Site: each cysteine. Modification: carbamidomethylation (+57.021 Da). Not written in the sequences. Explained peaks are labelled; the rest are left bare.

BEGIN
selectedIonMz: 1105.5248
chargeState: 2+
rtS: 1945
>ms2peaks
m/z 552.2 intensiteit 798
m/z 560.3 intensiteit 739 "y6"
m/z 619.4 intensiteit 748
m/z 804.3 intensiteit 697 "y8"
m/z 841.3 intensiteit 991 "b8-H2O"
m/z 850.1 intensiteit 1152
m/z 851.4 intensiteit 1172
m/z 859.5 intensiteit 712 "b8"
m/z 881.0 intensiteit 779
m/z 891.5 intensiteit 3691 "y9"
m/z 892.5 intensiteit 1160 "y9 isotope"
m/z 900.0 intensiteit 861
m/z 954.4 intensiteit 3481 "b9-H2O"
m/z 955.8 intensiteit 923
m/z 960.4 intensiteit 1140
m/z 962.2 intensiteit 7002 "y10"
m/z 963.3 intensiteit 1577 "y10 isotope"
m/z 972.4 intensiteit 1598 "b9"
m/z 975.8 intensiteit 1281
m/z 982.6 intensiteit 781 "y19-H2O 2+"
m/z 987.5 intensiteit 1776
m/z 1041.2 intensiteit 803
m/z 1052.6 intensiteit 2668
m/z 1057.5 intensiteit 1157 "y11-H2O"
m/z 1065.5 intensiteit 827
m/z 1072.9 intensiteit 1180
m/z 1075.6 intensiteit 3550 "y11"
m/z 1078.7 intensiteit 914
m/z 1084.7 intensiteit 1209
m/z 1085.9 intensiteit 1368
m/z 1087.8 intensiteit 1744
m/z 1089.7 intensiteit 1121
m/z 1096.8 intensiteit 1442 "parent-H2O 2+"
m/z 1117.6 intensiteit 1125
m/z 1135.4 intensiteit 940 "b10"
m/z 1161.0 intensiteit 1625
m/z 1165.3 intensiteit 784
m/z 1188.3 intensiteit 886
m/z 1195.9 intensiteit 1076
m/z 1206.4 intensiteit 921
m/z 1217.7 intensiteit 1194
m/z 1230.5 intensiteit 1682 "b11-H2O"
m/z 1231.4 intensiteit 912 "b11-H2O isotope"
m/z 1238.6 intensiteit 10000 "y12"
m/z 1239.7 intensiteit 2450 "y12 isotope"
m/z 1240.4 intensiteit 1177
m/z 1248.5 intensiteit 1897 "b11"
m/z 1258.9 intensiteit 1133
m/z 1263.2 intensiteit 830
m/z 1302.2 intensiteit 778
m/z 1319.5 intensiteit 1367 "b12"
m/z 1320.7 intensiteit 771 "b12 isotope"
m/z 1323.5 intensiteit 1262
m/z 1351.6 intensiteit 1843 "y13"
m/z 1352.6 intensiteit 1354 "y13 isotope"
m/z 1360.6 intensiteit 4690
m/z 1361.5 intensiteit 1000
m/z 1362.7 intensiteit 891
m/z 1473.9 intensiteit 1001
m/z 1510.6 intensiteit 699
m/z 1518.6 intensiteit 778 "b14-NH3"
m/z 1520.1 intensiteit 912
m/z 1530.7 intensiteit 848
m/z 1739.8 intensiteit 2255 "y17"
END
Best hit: IDIEDDGTIYIASEDGVAADK (highly likely, 90%)
Elemental formula: C94H148N22O39 | Monoisotopic mass: 2209.0274 Da | Precursor mass error: +3.5 ppm | Intensity explained: 55% | Bond coverage: 8 of 20 | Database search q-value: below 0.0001 | From protein: Polyribonucleotide nucleotidyltransferase (pnp, A0AAC9QWQ6) | Species: Eubacterium limosum | Measured neutral mass: 2209.035 Da | Order not fixed by the main ion series: I1-E4, D5-T8, E14-D15, G16-K21

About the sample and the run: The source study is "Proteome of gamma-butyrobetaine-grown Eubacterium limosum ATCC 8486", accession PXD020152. The specimen is from Eubacterium limosum. Experimental condition: strain: ATCC 8486; genome: CP019962.1; material: cells; treatment: gamma-butyrobetaine as growth substrate; dose: 50 mM; medium: defined anaerobic low salt medium. Protein cleavage by trypsin. The peptides were measured on Orbitrap Fusion. Fragment masses are of low resolution, good to about 0.5 m/z.